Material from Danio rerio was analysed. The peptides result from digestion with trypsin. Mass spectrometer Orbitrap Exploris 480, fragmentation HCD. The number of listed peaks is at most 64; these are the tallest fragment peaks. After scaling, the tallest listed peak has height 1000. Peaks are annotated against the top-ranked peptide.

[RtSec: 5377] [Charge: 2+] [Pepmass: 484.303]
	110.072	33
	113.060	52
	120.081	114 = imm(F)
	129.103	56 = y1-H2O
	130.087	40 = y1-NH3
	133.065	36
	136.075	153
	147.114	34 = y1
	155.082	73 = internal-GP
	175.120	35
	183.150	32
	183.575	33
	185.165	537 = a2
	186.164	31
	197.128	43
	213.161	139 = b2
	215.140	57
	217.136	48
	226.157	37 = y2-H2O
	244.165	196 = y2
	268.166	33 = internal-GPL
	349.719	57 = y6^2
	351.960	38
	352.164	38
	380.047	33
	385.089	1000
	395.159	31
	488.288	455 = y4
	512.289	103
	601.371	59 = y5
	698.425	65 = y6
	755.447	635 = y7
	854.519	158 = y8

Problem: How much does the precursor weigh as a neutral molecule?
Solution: It is 966.591 Da, since (m/z − 1.00728) × 2 gives that value.

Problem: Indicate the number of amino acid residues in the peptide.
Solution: 9 residues in total.

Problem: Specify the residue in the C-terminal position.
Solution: Lysine (K).

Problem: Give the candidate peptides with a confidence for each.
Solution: IVGPLPFPK
Est. probability: 99%